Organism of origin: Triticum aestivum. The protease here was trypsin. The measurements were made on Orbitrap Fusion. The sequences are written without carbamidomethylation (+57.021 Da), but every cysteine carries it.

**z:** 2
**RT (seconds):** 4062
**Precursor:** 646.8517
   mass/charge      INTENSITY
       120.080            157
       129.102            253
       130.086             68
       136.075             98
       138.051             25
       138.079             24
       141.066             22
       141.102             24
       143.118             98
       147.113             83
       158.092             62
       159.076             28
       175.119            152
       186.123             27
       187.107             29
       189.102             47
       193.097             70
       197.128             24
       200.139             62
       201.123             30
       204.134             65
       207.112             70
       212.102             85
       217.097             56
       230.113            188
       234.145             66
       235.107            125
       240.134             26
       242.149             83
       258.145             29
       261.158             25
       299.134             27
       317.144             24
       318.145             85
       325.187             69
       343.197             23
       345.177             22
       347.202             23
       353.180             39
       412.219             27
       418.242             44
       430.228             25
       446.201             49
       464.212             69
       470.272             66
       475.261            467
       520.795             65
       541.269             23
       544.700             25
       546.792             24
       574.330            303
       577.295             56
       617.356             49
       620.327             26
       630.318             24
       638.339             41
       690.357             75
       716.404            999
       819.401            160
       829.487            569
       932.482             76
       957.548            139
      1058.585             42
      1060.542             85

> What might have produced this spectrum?
#1 FSTQLAAVGATAR - 99%

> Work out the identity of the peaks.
{"y8": 716.404, "y9": 829.487, "y5": 475.261, "y6": 574.330, "int TQ": 230.113, "immonium F": 120.080, "y1": 175.119, "y10": 957.548, "b2": 235.107, "int TQ-H2O": 212.102, "b3-H2O": 318.145, "int QL": 242.149, "a2": 207.112, "int TQL-H2O": 325.187, "b4": 464.212, "y10-H2O 2+": 470.272, "y11-H2O 2+": 520.795, "y1-NH3": 158.092, "b2-H2O": 217.097, "b5": 577.295, "b4-H2O": 446.201, "y4": 418.242, "y11": 1058.585, "parent-NH3 2+": 638.339, "int STQ-H2O": 299.134, "int STQL": 430.228, "b6-H2O": 630.318, "int STQ": 317.144, "int TQL": 343.197, "y3": 347.202}

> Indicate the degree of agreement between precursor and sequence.
Using the theoretical m/z of 646.8515, one obtains an error of +0.3 ppm.